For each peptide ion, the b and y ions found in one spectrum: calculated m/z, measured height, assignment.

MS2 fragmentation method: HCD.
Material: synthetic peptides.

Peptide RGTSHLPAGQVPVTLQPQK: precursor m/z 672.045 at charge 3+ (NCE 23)
147.113 1 y1
270.138 2 b5^2
275.171 1 y2
326.680 5 b6^2
372.224 10 y3
375.206 2 b7^2
410.725 7 b8^2
439.236 4 b9^2
455.771 34 y8^2
500.283 2 y4
503.265 50 b10^2
505.306 3 y9^2
552.799 100 b11^2
601.325 1 b12^2
613.367 1 y5
650.860 2 b13^2
652.353 25 b6
681.891 23 y13^2
701.383 2 b14^2
714.414 5 y6
738.433 3 y14^2
749.405 1 b7
757.926 1 b15^2
813.483 2 y7
820.442 1 b8
821.955 5 b16^2
877.464 1 b9
910.536 55 y8
1005.522 3 b10
1009.604 3 y9
1104.591 9 b11
1137.663 1 y10
1194.684 2 y11
1265.721 1 y12
1362.774 1 y13

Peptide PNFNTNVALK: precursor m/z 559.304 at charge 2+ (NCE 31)
147.113 86 y1
212.103 93 b2
260.197 48 y2
331.234 34 y3
359.171 15 b3
430.302 12 y4
544.345 11 y5
645.393 33 y6
688.305 7 b6
759.436 67 y7
787.373 8 b7
858.410 8 b8
906.504 100 y8
1020.547 94 y9

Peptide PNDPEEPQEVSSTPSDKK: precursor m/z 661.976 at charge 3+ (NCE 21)
147.113 4 y1
212.103 27 b2
275.208 13 y2
287.663 5 y5^2
327.130 54 b3
381.703 3 y7^2
425.219 9 y8^2
474.753 13 y9^2
539.275 5 y10^2
553.225 9 b5
574.320 20 y5
651.830 48 y12^2
682.268 56 b6
716.352 5 y13^2
762.399 13 y7
780.873 5 y14^2
829.399 100 y15^2
849.431 41 y8
886.913 61 y16^2
907.379 8 b8
943.934 24 y17^2
948.500 11 y9
1036.422 21 b9
1077.542 8 y10
1135.490 5 b10

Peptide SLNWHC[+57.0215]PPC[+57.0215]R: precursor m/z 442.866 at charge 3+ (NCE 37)
175.119 64 y1
201.123 31 b2
265.131 4 y4^2
413.676 16 y6^2
432.202 20 y3
529.255 100 y4
689.286 68 y5
826.345 33 y6

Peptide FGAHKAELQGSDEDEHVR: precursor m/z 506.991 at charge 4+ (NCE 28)
175.119 17 y1
205.097 19 b2
206.127 13 y3^2
270.648 29 y4^2
271.148 7 b5^2
274.187 16 y2
328.162 10 y5^2
371.188 12 b7^2
391.171 12 y10^3
392.683 9 y6^2
411.246 13 y3
427.730 37 b8^2
491.759 10 b9^2
493.712 20 y8^2
522.223 100 y9^2
538.257 11 y14^3
583.943 32 y15^3
586.252 21 y10^2
607.622 19 y16^3
621.299 36 b12^2
626.629 51 y17^3
655.316 15 y5
741.368 10 b7
743.334 36 b14^2
784.358 9 y6
1043.439 7 y9

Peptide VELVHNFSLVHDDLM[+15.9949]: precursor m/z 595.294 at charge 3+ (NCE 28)
166.053 100 y1
229.118 49 b2
279.137 11 y2
342.202 15 b3
578.330 6 b5
646.250 13 y5
672.306 12 y11^2
692.373 6 b6
695.859 10 b12^2
753.373 34 b13^2
778.382 15 y13^2
809.915 9 b14^2
842.904 10 y14^2
945.435 7 y8
1138.625 6 b10

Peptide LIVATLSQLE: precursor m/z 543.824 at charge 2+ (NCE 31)
148.060 100 y1
227.175 72 b2
261.145 62 y2
326.244 24 b3
389.203 5 y3
397.281 11 b4
476.235 9 y4
498.329 31 b5
611.413 17 b6
690.367 4 y6
698.445 5 b7
761.404 4 y7
826.503 22 b8